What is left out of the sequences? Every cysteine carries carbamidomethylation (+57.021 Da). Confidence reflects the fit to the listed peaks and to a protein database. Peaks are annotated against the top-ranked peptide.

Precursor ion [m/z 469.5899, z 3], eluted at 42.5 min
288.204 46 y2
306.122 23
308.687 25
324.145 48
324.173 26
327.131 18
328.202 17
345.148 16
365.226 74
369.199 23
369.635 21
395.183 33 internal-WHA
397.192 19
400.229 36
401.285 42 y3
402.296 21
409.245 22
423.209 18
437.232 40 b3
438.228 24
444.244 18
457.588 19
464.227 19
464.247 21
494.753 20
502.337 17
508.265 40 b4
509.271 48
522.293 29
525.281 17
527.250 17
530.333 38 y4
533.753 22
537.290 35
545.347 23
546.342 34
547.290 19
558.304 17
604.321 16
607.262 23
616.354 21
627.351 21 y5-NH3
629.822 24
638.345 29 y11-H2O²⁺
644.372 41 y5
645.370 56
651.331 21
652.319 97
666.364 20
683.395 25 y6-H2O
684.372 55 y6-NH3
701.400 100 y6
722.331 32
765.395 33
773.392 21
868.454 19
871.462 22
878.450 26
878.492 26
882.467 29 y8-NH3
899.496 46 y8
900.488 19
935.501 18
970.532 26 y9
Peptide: IWHAPTGNELLR 99%
PTMs: none
Precursor error: +0.9 ppm
Share of listed intensity explained: 32%
Cleavages seen: 7 of 11
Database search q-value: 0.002
Observed mass: 1405.748 Da
Order not fixed by the main ion series: I1-H3, P5-T6, L11-R12
Probable co-eluting peptide: YYVTIIDAPGHR [z=3] - 369.199 -> y3, 527.250 -> b4, 537.290 -> y5, 652.319 -> y6, 878.492 -> y8

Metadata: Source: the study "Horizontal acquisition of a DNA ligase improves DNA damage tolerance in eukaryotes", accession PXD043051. Species: Adineta vaga. The sample: material: whole animal soluble protein extract. The sample was digested using trypsin. MS/MS acquired on timsTOF Pro.